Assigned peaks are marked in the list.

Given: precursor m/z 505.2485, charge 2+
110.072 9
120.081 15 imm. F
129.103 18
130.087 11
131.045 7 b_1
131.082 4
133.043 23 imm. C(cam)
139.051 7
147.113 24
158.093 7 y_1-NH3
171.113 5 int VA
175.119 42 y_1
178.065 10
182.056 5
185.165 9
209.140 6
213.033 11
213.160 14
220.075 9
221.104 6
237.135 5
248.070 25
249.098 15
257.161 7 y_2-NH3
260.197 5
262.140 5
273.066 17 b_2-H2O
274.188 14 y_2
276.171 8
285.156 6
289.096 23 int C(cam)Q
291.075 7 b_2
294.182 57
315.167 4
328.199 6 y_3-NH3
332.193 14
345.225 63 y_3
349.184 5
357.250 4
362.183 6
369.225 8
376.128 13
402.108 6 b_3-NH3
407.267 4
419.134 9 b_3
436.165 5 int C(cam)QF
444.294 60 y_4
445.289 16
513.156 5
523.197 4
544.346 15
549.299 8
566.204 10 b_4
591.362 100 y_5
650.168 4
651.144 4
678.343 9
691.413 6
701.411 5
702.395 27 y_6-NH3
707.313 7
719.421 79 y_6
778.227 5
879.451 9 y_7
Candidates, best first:
1) (carb)-SC(cam)QFVAVR, 99%
Elemental formula: C42H68N14O13S
Theoretical neutral mass: 1008.4811 Da
Error: +1.3 ppm
Intensity explained: 56%
Bond coverage: 7 of 7
Source protein: Bifunctional glutamate/proline--tRNA ligase (EPRS1, P07814)
Measured neutral mass: 1008.482 Da
Order taken from the database: none

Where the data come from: The sample is from Homo sapiens. The sample: strain: HEK293T; material: cells; method: Q Exactive, data-dependent MS/MS. The sample was digested using trypsin. Fragmentation: HCD.